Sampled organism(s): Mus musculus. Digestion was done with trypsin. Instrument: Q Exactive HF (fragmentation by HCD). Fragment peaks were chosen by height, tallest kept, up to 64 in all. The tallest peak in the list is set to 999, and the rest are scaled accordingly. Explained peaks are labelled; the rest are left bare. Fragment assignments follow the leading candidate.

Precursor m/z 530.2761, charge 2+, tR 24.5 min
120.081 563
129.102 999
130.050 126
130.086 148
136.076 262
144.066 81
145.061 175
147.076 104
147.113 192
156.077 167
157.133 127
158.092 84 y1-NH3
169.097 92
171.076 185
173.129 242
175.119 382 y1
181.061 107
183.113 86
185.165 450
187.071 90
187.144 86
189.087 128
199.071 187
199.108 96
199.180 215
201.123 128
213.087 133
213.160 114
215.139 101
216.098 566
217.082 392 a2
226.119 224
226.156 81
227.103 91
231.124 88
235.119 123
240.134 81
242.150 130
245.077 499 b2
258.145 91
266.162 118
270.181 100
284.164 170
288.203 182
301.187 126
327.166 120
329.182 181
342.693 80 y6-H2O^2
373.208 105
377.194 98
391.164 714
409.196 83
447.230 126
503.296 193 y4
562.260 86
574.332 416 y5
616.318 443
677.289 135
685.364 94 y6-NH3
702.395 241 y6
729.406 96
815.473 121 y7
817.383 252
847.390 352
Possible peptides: {"DELQASIQR": 0.99}
Molecular formula: C43H74N14O17
Precursor mass error: +1.9 ppm
Matched intensity: 19%
Protein: Sideroflexin-1 (Sfxn1, Q99JR1)
Protein positions: 300-308
Species: Mus musculus
Order not shown by the fragments: D1-E2, S6-Q8